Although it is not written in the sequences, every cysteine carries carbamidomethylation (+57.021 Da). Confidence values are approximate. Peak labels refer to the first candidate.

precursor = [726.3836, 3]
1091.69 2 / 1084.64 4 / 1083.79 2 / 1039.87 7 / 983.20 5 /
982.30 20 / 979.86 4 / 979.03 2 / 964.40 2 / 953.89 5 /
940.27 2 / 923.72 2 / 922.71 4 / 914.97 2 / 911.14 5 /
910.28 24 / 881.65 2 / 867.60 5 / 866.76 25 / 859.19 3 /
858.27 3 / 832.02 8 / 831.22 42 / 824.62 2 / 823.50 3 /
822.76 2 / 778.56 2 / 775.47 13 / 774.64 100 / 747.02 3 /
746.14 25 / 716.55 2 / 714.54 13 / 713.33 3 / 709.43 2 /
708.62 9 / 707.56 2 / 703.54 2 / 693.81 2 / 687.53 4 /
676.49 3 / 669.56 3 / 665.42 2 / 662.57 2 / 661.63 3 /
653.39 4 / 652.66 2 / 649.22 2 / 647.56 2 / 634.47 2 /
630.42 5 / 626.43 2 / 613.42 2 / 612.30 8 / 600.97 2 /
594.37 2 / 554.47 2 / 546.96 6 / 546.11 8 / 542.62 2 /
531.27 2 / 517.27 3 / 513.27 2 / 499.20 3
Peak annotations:
| m/z | ion |
|---|---|
| 499.20 | b6-H2O |
| 517.27 | b6 |
| 612.30 | b7-H2O |
| 613.42 | b7-H2O iso1 |
| 630.42 | b7 |
| 746.14 | y13^2 |
| 774.64 | y14^2 |
| 831.22 | y15^2 |
| 866.76 | y16^2 |
| 910.28 | y17^2 |
| 982.30 | y19^2 |
Hits: {"VDGSSALGPANFQAIRDFIAK": "99%"}
Mods: none
Molecular formula: C97H153N27O30
Calculated mass: 2176.1277 Da
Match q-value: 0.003
Neutral mass: 2176.129 Da
Peptide ends: one end was not made by the enzyme
Residues the ladder does not order: V1-D2, G3-S4, P9-K21

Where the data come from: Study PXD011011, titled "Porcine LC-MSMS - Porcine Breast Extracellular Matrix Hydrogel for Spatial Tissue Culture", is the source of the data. Source species: Sus scrofa domesticus. The sample: material: decellularized breast fatty tissue extracellular matrix. The protease used was trypsin. Note that the instrument was LTQ Orbitrap Elite. MS2 resolution: low (0.5 m/z tolerance).